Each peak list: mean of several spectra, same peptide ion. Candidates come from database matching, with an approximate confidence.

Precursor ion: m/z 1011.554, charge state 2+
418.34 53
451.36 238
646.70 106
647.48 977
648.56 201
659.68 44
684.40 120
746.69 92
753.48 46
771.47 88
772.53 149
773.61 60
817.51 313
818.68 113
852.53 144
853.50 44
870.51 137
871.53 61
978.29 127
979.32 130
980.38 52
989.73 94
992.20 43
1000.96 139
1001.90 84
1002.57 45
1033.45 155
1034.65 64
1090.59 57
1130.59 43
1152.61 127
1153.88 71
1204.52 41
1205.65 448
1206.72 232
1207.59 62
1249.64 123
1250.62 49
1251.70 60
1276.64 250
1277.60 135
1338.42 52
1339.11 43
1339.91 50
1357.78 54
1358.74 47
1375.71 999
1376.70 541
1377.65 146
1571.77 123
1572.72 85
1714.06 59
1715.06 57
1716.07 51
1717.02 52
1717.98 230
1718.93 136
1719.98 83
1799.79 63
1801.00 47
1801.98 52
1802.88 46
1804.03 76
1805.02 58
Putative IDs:
1. (itraq8)-SYESVYGDAVPVK(itraq8), very high
Modified residues: an iTRAQ 8-plex tag on the N-terminus and an iTRAQ 8-plex tag on K13
Bonds covered: 9 of 12
Assignments: 451.36 -> y1, 647.48 -> y3, 746.69 -> y4, 817.51 -> y5, 989.73 -> y7, 1152.61 -> y8, 1251.70 -> y9, 684.40 -> b3, 771.47 -> b4, 870.51 -> b5, 1033.45 -> b6, 1090.59 -> b7, 1205.65 -> b8, 1276.64 -> b9, 1375.71 -> b10, 1571.77 -> b12, 753.48 -> b4-H2O, 852.53 -> b5-H2O, 1357.78 -> b10-H2O, 1002.57 -> precursor-H2O(2+), 648.56 -> y3 iso1, 818.68 -> y5 iso1, 871.53 -> b5 iso1, 1034.65 -> b6 iso1, 1206.72 -> b8 iso1, 1277.60 -> b9 iso1, 1358.74 -> b10-H2O iso1, 1376.70 -> b10 iso1, 1572.72 -> b12 iso1

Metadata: The sample was obtained from Arabidopsis thaliana. Peptide fragmentation: CID. Low-resolution MS/MS; allow 0.5 m/z on fragment masses.